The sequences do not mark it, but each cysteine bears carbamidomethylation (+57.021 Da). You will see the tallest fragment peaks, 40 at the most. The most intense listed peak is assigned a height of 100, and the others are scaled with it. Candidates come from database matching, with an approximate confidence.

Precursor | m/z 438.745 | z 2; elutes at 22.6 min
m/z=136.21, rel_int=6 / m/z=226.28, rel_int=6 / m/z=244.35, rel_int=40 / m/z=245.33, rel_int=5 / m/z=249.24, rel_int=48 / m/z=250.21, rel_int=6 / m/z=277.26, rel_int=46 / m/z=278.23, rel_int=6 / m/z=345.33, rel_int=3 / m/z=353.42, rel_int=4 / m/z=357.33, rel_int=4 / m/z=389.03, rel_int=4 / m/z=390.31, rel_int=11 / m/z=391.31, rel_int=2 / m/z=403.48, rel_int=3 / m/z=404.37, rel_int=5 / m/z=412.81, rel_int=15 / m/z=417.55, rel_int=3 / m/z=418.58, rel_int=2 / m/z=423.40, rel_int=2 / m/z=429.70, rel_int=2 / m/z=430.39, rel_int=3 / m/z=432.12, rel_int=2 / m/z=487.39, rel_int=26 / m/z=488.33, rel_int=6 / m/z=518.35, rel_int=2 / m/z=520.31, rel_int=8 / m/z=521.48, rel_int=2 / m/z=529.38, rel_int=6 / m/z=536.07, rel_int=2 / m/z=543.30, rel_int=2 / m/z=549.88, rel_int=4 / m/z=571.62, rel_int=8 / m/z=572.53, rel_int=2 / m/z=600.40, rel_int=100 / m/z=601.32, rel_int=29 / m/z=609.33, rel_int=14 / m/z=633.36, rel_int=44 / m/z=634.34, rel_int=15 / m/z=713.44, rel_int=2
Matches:
#1 YLLGADPK (99%)
Modified residues: none
Formula: C41H65N9O12
Intensity explained: 76%
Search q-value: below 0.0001
Taxon: Eubacterium limosum
Observed mass: 875.475 Da
Annotation: 226.28 -> y2-18, 244.35 -> y2 or y5^2, 249.24 -> a2, 277.26 -> b2, 357.33 -> y7^2, 390.31 -> b3, 391.31 -> b3 isotope, 487.39 -> y5, 488.33 -> y5 isotope, 518.35 -> b5, 600.40 -> y6, 601.32 -> y6 isotope, 633.36 -> b6, 634.34 -> b6 isotope

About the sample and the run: The sample is from Eubacterium limosum. Recorded for this sample: strain: ATCC 8486; material: cells; medium: defined medium with 50 mM proline betaine; treatment: growth substrate proline betaine. For digestion, trypsin was used. The instrument was Orbitrap Fusion. The fragment scans are low resolution (about ±0.5 m/z).